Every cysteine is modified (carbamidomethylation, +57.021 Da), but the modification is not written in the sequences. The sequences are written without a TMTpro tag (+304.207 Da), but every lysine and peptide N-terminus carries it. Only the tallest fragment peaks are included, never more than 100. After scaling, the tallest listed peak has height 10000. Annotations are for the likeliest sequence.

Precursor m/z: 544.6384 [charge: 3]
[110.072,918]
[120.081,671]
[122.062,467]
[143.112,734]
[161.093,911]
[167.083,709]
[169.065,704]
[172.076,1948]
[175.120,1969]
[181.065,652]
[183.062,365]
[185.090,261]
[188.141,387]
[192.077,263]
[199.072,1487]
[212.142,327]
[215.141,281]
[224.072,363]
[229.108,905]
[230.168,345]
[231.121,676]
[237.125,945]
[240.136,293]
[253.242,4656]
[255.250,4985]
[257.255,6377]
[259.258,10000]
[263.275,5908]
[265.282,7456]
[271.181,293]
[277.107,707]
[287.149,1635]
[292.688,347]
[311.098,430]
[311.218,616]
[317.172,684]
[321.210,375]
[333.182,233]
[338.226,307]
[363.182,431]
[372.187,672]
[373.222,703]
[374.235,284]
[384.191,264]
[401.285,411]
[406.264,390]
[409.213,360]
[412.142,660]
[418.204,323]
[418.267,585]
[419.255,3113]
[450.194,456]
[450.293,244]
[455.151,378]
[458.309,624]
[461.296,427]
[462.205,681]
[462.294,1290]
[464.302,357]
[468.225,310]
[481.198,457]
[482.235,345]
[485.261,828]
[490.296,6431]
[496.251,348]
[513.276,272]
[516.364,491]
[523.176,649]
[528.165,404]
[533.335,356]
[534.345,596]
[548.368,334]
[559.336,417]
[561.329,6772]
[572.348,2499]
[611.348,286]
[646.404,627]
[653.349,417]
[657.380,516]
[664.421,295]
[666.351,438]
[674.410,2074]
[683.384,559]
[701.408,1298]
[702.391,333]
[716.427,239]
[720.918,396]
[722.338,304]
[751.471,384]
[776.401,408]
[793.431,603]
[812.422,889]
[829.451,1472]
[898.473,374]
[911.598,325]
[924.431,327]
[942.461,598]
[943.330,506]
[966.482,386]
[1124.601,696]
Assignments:
175.120 y(1)
401.285 y(3)
458.309 y(4)
572.348 y(5)
829.451 y(7)
419.255 b(1)
490.296 b(2)
561.329 b(3)
674.410 b(4)
271.181 y(2)-NH3
683.384 y(6)-H2O
812.422 y(7)-NH3
1124.601 y(10)-H2O
657.380 b(4)-NH3
462.294 a(2)
533.335 a(3)
Interpretation: NAALEQENGLLR [high, 99%]
Chemical formula: C63[13C]7H119N19[15N]2O23
Calculated mass: 1630.8963 Da
Precursor mass error: -1.8 ppm
Residues whose order the peaks leave open: Q6-E7

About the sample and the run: The sample analysed here came from Cricetulus griseus. The study examines how S-sulfocysteine, a cysteine derivative used in feeds, is taken up and metabolized by antibody-producing CHO-K1 GS cells during a fed-batch process. Cells fed cysteine or S-sulfocysteine were sampled over culture days for metabolomics and TMT-based proteomics. These runs are high-pH fractions of one TMT-multiplexed day-10 proteome sample. Conditions of this sample: run type: fraction series; strain: CHO-K1 GS; material: cells; extract: tryptic peptides, high pH reversed-phase fraction; fraction: fraction 2. Cleaved with trypsin. Instrument used: timsTOF Pro.